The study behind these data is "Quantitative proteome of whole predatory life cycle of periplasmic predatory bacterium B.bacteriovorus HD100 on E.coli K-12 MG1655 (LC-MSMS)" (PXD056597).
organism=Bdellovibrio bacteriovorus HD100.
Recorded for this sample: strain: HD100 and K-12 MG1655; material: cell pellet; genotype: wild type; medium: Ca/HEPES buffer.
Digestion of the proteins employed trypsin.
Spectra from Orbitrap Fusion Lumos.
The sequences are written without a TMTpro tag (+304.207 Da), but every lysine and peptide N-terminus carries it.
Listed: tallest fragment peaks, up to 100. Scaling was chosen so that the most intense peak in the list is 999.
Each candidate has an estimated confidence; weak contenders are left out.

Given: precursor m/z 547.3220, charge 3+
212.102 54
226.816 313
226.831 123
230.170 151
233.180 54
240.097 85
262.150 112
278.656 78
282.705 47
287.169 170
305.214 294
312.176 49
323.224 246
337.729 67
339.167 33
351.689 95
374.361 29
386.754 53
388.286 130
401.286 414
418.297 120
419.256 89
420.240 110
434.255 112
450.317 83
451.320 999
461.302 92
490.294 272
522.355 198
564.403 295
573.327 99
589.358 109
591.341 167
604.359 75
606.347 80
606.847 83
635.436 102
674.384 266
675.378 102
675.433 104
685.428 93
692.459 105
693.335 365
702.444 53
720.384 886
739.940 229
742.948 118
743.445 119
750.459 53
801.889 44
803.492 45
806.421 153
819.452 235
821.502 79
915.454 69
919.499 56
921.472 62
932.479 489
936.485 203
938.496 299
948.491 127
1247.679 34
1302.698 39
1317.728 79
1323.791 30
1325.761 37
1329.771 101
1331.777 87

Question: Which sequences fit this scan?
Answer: NATEVEQLK
Confidence: near certain
Lower-ranked matches: none

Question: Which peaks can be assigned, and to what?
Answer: 451.320 y1, 564.403 y2, 282.705 y2²⁺, 692.459 y3, 821.502 y4, 419.256 b1, 490.294 b2, 591.341 b3, 720.384 b4, 819.452 b5, 948.491 b6, 675.433 y3-NH3, 803.492 y4-H2O, 573.327 b3-H2O, 305.214 whole tag

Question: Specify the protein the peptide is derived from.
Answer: Lipoprotein (Bd3070, Q6MIS8), residues 84 to 92.

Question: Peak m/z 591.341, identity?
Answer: At m/z 591.341 the ion is b3, which denotes the first 3 residues (NAT), charge 1+.

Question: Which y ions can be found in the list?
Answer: y1, y2, y3 and y4.